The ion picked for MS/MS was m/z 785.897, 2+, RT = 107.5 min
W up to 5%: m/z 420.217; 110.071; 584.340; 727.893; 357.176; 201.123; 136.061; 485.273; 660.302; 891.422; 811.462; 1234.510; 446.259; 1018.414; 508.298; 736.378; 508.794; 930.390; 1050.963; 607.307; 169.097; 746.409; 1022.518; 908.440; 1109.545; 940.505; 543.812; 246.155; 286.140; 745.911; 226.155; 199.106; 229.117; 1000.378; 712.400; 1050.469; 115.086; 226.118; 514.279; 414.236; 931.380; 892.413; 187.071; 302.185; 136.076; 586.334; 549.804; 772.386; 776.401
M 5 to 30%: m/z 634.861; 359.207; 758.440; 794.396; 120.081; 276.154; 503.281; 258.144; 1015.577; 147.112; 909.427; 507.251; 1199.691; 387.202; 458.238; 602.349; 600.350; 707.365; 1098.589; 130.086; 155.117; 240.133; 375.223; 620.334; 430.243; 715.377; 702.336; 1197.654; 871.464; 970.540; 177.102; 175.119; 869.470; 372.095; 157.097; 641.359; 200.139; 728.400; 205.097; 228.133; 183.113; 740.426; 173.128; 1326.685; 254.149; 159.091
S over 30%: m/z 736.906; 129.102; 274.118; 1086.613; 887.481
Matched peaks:
F immonium: 120.08
y1-H2O: 129.10
y1-NH3: 130.09
y1: 147.11
int GV: 157.10
a2: 177.10
int EG: 187.07
int AK: 200.14
int VE-CO: 201.12
b2: 205.10
int VGA: 228.13
int VE: 229.12
y2-H2O: 258.14
b3-H3PO4: 274.12
y2: 276.15
int EGV: 286.14
int GAVE: 357.18
b3: 372.10
y3: 375.22
b4-H3PO4: 387.20
int KEGV: 414.24
y4: 446.26
b5-H3PO4: 458.24
y5-H2O: 485.27
y5: 503.28
b11-H3PO4++: 514.28
y11++: 543.81
b12-H3PO4++: 549.80
y6-H2O: 584.34
b6-H3PO4: 586.33
y12++: 600.35
y6: 602.35
y13-H3PO4++: 634.86
b7-H3PO4: 715.38
precursor-H3PO4++: 736.91
y8-H2O: 740.43
y8: 758.44
y9-H2O: 869.47
b9-H3PO4: 871.46
y9: 887.48
b10-H3PO4: 970.54
y10: 1015.58
y11: 1086.61
b12-H3PO4: 1098.59
b13-H3PO4: 1197.65
y12: 1199.69
Peptide call: GFS[+79.9663]IAKEGVVGAVEK (confidence 99%)
Chemical formula: C67H112N17O24P; Share of listed intensity explained: 68%; Bonds covered: 12 of 14

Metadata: Species listed for the study: Macaca mulatta and Rattus norvegicus. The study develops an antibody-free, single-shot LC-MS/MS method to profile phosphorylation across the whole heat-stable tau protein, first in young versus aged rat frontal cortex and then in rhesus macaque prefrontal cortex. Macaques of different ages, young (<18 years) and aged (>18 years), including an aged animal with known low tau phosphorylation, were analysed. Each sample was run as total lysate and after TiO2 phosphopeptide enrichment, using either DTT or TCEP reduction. Recorded for this sample: material: dorsolateral prefrontal cortex; time: 25.3 years of age; age group: aged; extract: heat-stable fraction, TiO2 phosphopeptide enrichment. The digest was prepared with trypsin. Instrument | Q Exactive.